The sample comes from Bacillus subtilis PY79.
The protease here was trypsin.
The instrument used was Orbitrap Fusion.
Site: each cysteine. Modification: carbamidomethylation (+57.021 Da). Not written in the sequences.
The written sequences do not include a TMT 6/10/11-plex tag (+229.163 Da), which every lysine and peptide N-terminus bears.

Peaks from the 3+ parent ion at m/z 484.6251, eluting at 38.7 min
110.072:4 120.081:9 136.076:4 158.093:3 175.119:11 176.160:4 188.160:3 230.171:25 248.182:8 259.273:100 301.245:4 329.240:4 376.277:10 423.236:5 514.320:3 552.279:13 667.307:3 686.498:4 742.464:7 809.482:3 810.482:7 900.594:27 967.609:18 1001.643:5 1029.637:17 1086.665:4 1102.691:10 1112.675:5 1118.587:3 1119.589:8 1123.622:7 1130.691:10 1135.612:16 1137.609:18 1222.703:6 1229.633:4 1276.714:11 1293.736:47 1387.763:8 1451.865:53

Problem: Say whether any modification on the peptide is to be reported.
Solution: None.

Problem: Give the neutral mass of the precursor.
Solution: Using (m/z − 1.00728) × 3, the mass is 1450.853 Da.

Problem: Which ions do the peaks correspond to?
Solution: 175.119 y1 +R; 423.236 y3 +TF; 552.279 y4 +E; 667.307 y5 +D; 329.240 b1 +V; 686.498 b2 +K; 900.594 b4 +VD; 1029.637 b5 +E; 1130.691 b6 +T; 158.093 y1-NH3; 1112.675 b6-H2O; 301.245 a1; 1001.643 a5; 1102.691 a6; 1451.865 p; 120.081 imm(F); 230.171 intact tag

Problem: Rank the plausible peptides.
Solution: VKVDETFR
Confidence in the match: 99%

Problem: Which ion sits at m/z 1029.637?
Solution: m/z 1029.637 is b5: the first 5 residues (VKVDE), charge 1+.

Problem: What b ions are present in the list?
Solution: b1, b2, b4, b5 and b6.